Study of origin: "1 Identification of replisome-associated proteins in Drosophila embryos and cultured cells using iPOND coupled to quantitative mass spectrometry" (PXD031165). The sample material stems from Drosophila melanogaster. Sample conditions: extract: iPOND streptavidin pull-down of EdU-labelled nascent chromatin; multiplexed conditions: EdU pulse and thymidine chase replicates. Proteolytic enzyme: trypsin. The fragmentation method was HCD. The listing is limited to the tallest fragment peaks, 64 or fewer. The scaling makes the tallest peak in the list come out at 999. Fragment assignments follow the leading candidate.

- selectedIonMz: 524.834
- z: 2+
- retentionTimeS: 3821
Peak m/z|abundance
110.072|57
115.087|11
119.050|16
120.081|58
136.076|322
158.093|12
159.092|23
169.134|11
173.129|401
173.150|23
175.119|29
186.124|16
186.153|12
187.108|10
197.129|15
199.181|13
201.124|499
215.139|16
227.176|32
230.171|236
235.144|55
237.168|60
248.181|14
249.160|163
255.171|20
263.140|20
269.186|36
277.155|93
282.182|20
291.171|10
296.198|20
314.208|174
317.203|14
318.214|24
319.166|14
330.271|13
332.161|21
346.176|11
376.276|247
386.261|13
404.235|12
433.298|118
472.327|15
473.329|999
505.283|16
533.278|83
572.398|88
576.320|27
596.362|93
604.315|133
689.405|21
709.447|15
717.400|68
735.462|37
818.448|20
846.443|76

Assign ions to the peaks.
[(376.28, "y_1"), (473.33, "y_2"), (572.40, "y_3"), (735.46, "y_4"), (201.12, "b_2"), (314.21, "b_3"), (296.20, "b_3-H2O"), (173.13, "a_2"), (169.13, "int VP-CO"), (197.13, "int VP"), (199.18, "int LL-CO"), (227.18, "int LL"), (235.14, "int YV-CO"), (249.16, "int LY-CO"), (263.14, "int YV"), (277.16, "int LY"), (136.08, "Y immonium"), (230.17, "intact tag")]

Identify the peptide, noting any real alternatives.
{"SLLYVPK(tmt)": "95%"}

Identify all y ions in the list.
y1, y2, y3 and y4.

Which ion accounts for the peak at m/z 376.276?
The peak at m/z 376.276 is y_1: the last residue (K), charge 1+.

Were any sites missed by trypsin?
No missed cleavages.

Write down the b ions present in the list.
b2 and b3.